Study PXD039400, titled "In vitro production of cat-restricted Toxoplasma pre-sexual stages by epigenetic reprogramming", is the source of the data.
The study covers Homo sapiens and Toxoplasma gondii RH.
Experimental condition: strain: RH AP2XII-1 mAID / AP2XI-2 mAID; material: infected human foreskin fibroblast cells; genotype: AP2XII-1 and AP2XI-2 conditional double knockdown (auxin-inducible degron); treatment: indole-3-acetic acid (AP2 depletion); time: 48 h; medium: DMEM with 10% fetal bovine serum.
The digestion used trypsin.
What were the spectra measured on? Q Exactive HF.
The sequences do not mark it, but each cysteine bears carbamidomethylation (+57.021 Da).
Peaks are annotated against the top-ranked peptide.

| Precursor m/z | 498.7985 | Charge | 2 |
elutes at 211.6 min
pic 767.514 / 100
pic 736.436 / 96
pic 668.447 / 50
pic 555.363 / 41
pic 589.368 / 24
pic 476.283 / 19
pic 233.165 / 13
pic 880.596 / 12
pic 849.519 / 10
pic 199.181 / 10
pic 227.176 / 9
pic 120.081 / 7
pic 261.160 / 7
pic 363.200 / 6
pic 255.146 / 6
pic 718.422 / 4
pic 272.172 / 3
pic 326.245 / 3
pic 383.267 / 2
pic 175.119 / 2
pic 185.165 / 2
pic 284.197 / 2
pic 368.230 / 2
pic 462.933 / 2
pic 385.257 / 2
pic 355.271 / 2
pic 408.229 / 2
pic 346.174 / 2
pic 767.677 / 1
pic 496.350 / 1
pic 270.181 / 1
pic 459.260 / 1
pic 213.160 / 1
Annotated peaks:
175.119 → y1 +R
363.200 → y3 +ST
476.283 → y4 +L
589.368 → y5 +L
736.436 → y6 +F
849.519 → y7 +L
261.160 → b2 +FL
408.229 → b3 +F
346.174 → y3-17
459.260 → y4-17
718.422 → y6-18
233.165 → a2
199.181 → LL-28 internal
227.176 → LL internal
120.081 → immonium F
Plausible peptides:
- FLFLLSTR (0.80)
- FIFLLSTR (0.20)
These differ only by I and L, which have the same mass.
Neutral mass: 995.582 Da